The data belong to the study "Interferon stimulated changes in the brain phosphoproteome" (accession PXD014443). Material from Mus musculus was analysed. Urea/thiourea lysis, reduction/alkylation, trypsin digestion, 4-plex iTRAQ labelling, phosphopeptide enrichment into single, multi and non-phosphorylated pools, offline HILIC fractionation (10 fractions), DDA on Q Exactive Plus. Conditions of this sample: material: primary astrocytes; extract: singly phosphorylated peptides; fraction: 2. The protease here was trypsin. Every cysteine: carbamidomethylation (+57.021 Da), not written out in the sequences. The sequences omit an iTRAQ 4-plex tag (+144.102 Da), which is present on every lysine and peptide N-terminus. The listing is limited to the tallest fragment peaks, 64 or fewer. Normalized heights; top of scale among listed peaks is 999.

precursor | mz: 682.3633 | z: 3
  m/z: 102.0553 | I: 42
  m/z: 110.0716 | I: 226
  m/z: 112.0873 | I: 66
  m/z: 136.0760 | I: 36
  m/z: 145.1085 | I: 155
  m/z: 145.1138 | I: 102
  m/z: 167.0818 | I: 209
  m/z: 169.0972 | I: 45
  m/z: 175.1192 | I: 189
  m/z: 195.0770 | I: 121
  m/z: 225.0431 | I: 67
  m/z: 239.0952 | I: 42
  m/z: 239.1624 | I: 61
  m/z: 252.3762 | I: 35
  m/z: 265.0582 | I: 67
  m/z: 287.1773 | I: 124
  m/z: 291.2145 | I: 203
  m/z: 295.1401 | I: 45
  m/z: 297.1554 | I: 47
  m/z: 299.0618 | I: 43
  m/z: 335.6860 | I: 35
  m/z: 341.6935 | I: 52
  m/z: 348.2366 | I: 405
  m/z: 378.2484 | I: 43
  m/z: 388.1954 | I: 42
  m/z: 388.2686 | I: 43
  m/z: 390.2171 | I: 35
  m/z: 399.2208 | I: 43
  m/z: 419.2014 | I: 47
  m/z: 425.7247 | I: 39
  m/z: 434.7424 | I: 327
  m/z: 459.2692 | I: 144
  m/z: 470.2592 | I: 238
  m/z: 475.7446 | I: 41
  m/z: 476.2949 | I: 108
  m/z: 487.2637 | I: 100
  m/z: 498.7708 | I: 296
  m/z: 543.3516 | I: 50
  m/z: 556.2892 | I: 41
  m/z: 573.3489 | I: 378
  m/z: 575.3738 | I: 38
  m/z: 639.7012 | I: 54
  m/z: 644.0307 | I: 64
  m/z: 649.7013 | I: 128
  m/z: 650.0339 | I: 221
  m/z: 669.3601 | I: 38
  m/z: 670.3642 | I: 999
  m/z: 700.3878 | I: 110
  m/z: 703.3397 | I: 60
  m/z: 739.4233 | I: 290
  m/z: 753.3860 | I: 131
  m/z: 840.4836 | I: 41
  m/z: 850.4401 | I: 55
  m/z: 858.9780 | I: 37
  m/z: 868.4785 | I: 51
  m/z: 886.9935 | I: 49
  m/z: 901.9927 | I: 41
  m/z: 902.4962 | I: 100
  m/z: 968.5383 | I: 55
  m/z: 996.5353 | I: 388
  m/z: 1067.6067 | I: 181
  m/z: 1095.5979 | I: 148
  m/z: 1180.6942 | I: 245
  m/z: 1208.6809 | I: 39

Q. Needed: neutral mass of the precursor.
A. 2044.068 Da, which is the difference m/z − 1.00728 multiplied by 3.

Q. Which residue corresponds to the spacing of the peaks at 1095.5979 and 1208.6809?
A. A difference of 113.0830 is observed; it matches leucine or isoleucine (L/I), residue mass 113.0841.

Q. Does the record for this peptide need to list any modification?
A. The answer is yes: phosphorylation on S14.

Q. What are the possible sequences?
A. RGAPSSPAAGVLPS(ph)PQGK (very strong)

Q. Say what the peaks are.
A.
Imm-R-NH3	112.0873
tag ion	145.1085
int. AP	169.0972
int. PS(ph)	265.0582
y4++	287.1773
y1	291.2145
int. PAAG	297.1554
b6-H2O++	341.6935
y2	348.2366
b7-H2O++	390.2171
b7++	399.2208
y6++	419.2014
b8++	434.7424
y3-NH3	459.2692
b9++	470.2592
y7++	475.7446
y3	476.2949
b10++	498.7708
y4	573.3489
p-H3PO4+++	649.7013
p-H3PO4+++ 13C	650.0339
b6	700.3878
y6-H3PO4	739.4233
a8	840.4836
b8	868.4785
a10	968.5383
b10	996.5353
a11	1067.6067
b11	1095.5979
a12	1180.6942
b12	1208.6809

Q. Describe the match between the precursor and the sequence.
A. Calc. m/z 682.3643, error -1.4 ppm.

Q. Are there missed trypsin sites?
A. Cleavage did not occur after R1; the total is 1.